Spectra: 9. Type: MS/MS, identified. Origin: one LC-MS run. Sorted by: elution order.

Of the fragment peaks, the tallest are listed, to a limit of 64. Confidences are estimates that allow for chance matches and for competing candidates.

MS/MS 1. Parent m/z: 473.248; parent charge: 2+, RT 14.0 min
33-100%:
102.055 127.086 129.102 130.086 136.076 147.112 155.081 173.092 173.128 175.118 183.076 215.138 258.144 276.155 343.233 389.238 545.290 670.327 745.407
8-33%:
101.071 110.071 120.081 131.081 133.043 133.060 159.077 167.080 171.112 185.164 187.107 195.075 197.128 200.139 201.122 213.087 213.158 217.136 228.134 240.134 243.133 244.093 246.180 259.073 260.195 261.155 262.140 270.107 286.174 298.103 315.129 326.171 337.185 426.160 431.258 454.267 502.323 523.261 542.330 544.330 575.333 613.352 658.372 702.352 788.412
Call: EASLSDPVK, 0.99
Calculated monoisotopic mass: 944.4815 Da
Interpreted peaks:
m/z 147.112: y1 +K
m/z 246.180: y2 +V
m/z 343.233: y3 +P
m/z 545.290: y5 +SD
m/z 658.372: y6 +L
m/z 745.407: y7 +S
m/z 129.102: y1-H2O
m/z 130.086: y1-NH3
m/z 183.076: b2-H2O
m/z 270.107: b3-H2O
m/z 102.055: a1
m/z 173.092: a2

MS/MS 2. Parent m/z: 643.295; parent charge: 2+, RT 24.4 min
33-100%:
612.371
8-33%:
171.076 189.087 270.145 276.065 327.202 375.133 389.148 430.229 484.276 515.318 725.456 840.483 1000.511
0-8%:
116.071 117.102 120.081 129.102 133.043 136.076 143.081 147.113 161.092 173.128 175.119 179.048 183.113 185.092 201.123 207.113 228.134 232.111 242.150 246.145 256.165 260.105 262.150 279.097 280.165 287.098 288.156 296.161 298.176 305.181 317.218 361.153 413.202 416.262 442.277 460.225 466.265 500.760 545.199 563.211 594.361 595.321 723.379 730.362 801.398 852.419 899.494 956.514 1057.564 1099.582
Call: DGNFEQGYLSR, 0.90
Calculated monoisotopic mass: 1284.5735 Da
Interpreted peaks:
m/z 175.119: y1 +R
m/z 262.150: y2 +S
m/z 595.321: y5 +GYL
m/z 723.379: y6 +Q
m/z 852.419: y7 +E
m/z 287.098: b3 +DGN
m/z 563.211: b5 +FE
m/z 545.199: b5-H2O
m/z 120.081: imm. F
m/z 136.076: imm. Y
Probably co-isolated: LNTGGGTEIGPLR, 2+, precursor 642.85. Ions: b2 228.134, y4 442.277, y9 899.494, y10 956.514, y11 1057.564

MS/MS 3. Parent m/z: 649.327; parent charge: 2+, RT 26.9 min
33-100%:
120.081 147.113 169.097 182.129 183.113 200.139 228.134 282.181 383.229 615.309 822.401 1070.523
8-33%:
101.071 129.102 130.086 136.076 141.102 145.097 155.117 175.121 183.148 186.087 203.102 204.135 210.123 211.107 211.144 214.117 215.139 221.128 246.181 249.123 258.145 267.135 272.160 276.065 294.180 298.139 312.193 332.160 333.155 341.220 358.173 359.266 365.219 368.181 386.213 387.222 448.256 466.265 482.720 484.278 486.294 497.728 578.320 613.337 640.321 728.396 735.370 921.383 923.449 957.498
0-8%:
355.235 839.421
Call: QVFTSC[Carbamidomethyl]TDLVK, 0.99
Calculated monoisotopic mass: 1296.6384 Da
Interpreted peaks:
m/z 147.113: y1 +K
m/z 246.181: y2 +V
m/z 359.266: y3 +L
m/z 735.370: y6 +C[Carbamidomethyl]TD
m/z 822.401: y7 +S
m/z 923.449: y8 +T
m/z 1070.523: y9 +F
m/z 228.134: b2 +QV
m/z 129.102: y1-H2O
m/z 130.086: y1-NH3
m/z 210.123: b2-H2O
m/z 211.107: b2-NH3
m/z 358.173: b3-NH3
m/z 921.383: b8-H2O
m/z 101.071: a1
m/z 200.139: a2
m/z 640.321: precursor-H2O++
m/z 221.128: int(FT-CO)
m/z 249.123: int(FT)
m/z 120.081: imm. F
Probably co-isolated: INLTQIPNQEK, 2+, precursor 649.36. Ions: b3 341.220, y5 615.309, y6 728.396, y8 957.498

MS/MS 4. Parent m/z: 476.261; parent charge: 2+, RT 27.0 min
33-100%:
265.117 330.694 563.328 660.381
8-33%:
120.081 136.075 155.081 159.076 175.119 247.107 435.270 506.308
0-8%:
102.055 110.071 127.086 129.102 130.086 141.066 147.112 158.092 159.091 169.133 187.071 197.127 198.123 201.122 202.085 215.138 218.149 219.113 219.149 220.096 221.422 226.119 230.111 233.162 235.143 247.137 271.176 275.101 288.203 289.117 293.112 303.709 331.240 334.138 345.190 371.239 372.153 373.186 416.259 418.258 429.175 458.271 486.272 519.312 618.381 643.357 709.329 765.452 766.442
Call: DAFVTSLAK, 0.90
Calculated monoisotopic mass: 950.5073 Da
Interpreted peaks:
m/z 147.112: y1 +K
m/z 218.149: y2 +A
m/z 519.312: y5 +TSL
m/z 618.381: y6 +V
m/z 765.452: y7 +F
m/z 187.071: b2 +DA
m/z 334.138: b3 +F
m/z 129.102: y1-H2O
m/z 130.086: y1-NH3
m/z 201.122: y2-NH3
m/z 159.076: a2
m/z 120.081: imm. F

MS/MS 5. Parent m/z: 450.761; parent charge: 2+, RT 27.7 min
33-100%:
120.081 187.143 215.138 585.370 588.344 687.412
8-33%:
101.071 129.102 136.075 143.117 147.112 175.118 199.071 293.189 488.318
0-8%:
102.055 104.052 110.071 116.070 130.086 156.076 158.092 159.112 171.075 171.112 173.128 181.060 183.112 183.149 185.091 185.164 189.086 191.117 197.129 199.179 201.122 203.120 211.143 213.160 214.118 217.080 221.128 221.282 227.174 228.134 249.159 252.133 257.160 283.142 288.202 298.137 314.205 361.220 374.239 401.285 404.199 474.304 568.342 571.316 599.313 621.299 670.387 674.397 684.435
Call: ESVPSLLR, 0.99
Calculated monoisotopic mass: 899.5076 Da
Interpreted peaks:
m/z 175.118: y1 +R
m/z 288.202: y2 +L
m/z 401.285: y3 +L
m/z 488.318: y4 +S
m/z 585.370: y5 +P
m/z 293.189: y5++
m/z 684.435: y6 +V
m/z 217.080: b2 +ES
m/z 158.092: y1-NH3
m/z 568.342: y5-NH3
m/z 199.071: b2-H2O
m/z 298.137: b3-H2O
m/z 102.055: a1
m/z 189.086: a2
m/z 314.205: int(SLL)

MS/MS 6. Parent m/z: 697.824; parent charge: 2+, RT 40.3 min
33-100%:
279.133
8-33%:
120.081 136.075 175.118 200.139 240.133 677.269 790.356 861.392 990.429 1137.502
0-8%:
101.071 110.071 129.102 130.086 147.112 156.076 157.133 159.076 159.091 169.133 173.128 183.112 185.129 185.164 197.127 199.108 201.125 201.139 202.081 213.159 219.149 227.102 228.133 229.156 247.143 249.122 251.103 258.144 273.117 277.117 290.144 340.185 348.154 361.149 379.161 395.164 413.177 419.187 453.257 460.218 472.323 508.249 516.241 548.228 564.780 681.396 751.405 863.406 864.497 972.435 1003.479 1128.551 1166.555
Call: ASVFEAIEEEDR, 0.99
Calculated monoisotopic mass: 1393.6361 Da
Interpreted peaks:
m/z 175.118: y1 +R
m/z 290.144: y2 +D
m/z 419.187: y3 +E
m/z 548.228: y4 +E
m/z 677.269: y5 +E
m/z 790.356: y6 +I
m/z 861.392: y7 +A
m/z 990.429: y8 +E
m/z 1137.502: y9 +F
m/z 159.076: b2 +AS
m/z 258.144: b3 +V
m/z 273.117: y2-NH3
m/z 240.133: b3-H2O
m/z 516.241: b5-H2O
m/z 348.154: int(FEA)
m/z 120.081: imm. F

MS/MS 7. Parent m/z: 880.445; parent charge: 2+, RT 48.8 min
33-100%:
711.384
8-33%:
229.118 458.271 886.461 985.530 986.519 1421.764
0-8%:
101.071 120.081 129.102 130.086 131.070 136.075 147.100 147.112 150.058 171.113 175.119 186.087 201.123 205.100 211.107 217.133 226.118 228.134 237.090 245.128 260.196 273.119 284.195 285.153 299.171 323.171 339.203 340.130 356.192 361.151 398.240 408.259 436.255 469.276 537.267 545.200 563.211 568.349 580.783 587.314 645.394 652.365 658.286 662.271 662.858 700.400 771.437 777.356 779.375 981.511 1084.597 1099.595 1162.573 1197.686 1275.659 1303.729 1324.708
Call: LSDSC[Carbamidomethyl]LVVDALEPSVR, 0.99
Calculated monoisotopic mass: 1758.8822 Da
Interpreted peaks:
m/z 175.119: y1 +R
m/z 458.271: y4 +PSV
m/z 587.314: y5 +E
m/z 700.400: y6 +L
m/z 771.437: y7 +A
m/z 886.461: y8 +D
m/z 985.530: y9 +V
m/z 1084.597: y10 +V
m/z 1197.686: y11 +L
m/z 201.123: b2 +LS
m/z 563.211: b5 +DSC[Carbamidomethyl]
m/z 545.200: b5-H2O
m/z 658.286: b6-H2O
m/z 361.151: int(SC[Carbamidomethyl]L)

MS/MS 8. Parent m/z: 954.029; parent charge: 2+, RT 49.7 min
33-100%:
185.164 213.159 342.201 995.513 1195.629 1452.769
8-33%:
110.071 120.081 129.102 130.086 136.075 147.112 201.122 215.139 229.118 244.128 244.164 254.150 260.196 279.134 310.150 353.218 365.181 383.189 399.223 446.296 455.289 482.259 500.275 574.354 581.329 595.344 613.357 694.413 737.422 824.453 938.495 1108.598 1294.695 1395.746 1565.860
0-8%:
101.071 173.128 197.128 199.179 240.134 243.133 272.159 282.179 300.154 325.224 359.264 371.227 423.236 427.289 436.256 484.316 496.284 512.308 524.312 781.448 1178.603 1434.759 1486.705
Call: IVELGTVSLGNSYQSVLK, 0.99
Calculated monoisotopic mass: 1906.0411 Da
Interpreted peaks:
m/z 147.112: y1 +K
m/z 260.196: y2 +L
m/z 359.264: y3 +V
m/z 446.296: y4 +S
m/z 574.354: y5 +Q
m/z 737.422: y6 +Y
m/z 824.453: y7 +S
m/z 938.495: y8 +N
m/z 995.513: y9 +G
m/z 1108.598: y10 +L
m/z 1195.629: y11 +S
m/z 1294.695: y12 +V
m/z 1395.746: y13 +T
m/z 1452.769: y14 +G
m/z 1565.860: y15 +L
m/z 213.159: b2 +IV
m/z 342.201: b3 +E
m/z 455.289: b4 +L
m/z 512.308: b5 +G
m/z 613.357: b6 +T
m/z 129.102: y1-H2O
m/z 130.086: y1-NH3
m/z 1178.603: y11-NH3
m/z 1434.759: y14-H2O
m/z 595.344: b6-H2O
m/z 694.413: b7-H2O
m/z 781.448: b8-H2O
m/z 185.164: a2
m/z 427.289: a4
m/z 484.316: a5
m/z 173.128: int(TV-CO)
m/z 201.122: int(TV)
m/z 215.139: int(EL-CO)
m/z 229.118: int(VE)
m/z 243.133: int(EL)
m/z 254.150: int(LGT-H2O)
m/z 272.159: int(LGT)
m/z 300.154: int(ELG)
m/z 371.227: int(LGTV)
m/z 399.223: int(VELG)
m/z 101.071: imm. Q
m/z 136.075: imm. Y

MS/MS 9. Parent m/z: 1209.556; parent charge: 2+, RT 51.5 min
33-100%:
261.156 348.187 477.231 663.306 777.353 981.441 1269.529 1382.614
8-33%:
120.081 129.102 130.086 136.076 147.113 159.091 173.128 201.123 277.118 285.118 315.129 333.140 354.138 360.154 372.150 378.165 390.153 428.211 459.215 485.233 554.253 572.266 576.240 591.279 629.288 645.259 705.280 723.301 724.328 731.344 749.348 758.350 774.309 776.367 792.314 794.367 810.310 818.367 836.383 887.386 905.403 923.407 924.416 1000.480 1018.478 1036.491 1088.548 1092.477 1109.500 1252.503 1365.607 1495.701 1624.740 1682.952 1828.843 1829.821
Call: ISSGTGSGFEILC[Carbamidomethyl]QGFNWESNK, 0.99
Calculated monoisotopic mass: 2417.0958 Da
Interpreted peaks:
m/z 147.113: y1 +K
m/z 261.156: y2 +N
m/z 348.187: y3 +S
m/z 477.231: y4 +E
m/z 663.306: y5 +W
m/z 777.353: y6 +N
m/z 924.416: y7 +F
m/z 981.441: y8 +G
m/z 1109.500: y9 +Q
m/z 1269.529: y10 +C[Carbamidomethyl]
m/z 1382.614: y11 +L
m/z 1495.701: y12 +I
m/z 1624.740: y13 +E
m/z 1828.843: y15 +GF
m/z 201.123: b2 +IS
m/z 794.367: b9
m/z 923.407: b10 +E
m/z 1036.491: b11 +I
m/z 129.102: y1-H2O
m/z 130.086: y1-NH3
m/z 459.215: y4-H2O
m/z 1092.477: y9-NH3
m/z 1252.503: y10-NH3
m/z 428.211: b5-H2O
m/z 485.233: b6-H2O
m/z 572.266: b7-H2O
m/z 629.288: b8-H2O
m/z 905.403: b10-H2O
m/z 1018.478: b11-H2O
m/z 173.128: a2
m/z 277.118: int(FE)
m/z 333.140: int(SSGT)
m/z 120.081: imm. F
m/z 159.091: imm. W

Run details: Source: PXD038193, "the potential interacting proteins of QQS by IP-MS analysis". Biological source: Arabidopsis thaliana. Sample conditions: material: anthers; time: flower stage 12-15; genotype: QQS overexpression (35S:QQS-Flag); extract: anti-FLAG immunoprecipitation. The peptides result from digestion with trypsin. The instrument was LTQ, and the fragmentation method was HCD.